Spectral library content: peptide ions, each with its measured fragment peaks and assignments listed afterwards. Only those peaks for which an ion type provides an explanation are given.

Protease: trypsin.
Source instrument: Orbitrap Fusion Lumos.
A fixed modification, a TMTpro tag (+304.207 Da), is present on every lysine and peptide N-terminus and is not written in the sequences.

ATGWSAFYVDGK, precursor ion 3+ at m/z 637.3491
[120.081]=50 imm(F)
[136.075]=38 imm(Y)
[283.144]=11 int. FY-CO
[305.214]=6 intact tag
[311.139]=6 int. FY
[376.251]=11 b1
[451.319]=15 y1
[477.299]=8 b2
[508.341]=70 y2
[534.320]=24 b3
[605.357]=7 y3-H2O
[623.368]=100 y3
[692.403]=9 a4
[704.425]=4 y4-H2O
[720.399]=23 b4
[722.436]=41 y4
[789.420]=47 b5-H2O
[807.431]=30 b5
[850.472]=10 a6
[860.457]=21 b6-H2O
[878.468]=91 b6
[885.498]=15 y5
[997.542]=10 a7
[1025.536]=39 b7
Posterior probability: 99%

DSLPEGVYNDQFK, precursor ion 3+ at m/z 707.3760
[136.075]=27 imm(Y)
[227.102]=8 int. PE
[230.077]=4 int. ND
[244.093]=5 int. DQ
[278.112]=8 int. YN
[284.123]=20 int. PEG
[305.213]=8 intact tag
[358.135]=5 int. NDQ
[383.191]=4 int. PEGV
[393.139]=11 int. YND
[420.240]=13 b1
[451.319]=72 y1
[507.271]=27 b2
[592.360]=20 a3
[598.386]=50 y2
[602.345]=13 b3-H2O
[620.356]=100 b3
[709.419]=15 y3-NH3
[726.445]=10 y3
[841.470]=11 y4
[846.449]=14 b5
[903.471]=53 b6
[955.512]=9 y5
[974.546]=8 a7
[1002.540]=25 b7
Posterior probability: 99%